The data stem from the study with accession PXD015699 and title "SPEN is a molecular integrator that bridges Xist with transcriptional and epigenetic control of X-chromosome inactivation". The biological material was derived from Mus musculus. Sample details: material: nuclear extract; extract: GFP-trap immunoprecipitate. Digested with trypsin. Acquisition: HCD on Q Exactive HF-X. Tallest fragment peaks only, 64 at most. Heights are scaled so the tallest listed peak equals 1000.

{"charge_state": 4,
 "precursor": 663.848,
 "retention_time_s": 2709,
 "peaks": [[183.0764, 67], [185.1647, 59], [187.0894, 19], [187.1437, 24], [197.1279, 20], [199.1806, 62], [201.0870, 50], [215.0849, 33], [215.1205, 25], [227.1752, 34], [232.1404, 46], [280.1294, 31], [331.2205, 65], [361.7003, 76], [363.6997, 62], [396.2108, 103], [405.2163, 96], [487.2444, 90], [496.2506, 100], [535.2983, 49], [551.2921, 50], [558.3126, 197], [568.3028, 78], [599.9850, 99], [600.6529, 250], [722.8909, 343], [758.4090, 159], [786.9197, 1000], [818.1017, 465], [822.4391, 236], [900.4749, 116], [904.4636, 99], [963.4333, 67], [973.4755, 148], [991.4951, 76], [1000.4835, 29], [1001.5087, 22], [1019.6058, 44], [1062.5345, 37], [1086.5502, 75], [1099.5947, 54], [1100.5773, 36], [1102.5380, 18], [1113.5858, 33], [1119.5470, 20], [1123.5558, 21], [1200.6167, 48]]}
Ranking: {"EAPVRTPGNSAGADTLTTGVISPERR": "90%"}
Matched intensity: 61%; Protein match: Maternal embryonic leucine zipper kinase (Melk, Q61846); Location: 469-494; Species: Mus musculus; Neutral mass: 2651.363 Da; Order not shown by the fragments: E1-A2, P3-S10, D14-L16, T17-E24
Ion assignments:
183.08,b2-18
197.13,int(PV)
201.09,b2
280.13,b3-18
331.22,y2
496.25,b10-18^2+
535.30,b5-18
558.31,y10^2+
722.89,y13^2+
758.41,y14^2+
786.92,y15^2+
818.10,y24^3+
822.44,y16^2+
904.46,b9-18
991.50,b10-18
1062.53,b11-18
1119.55,b12-18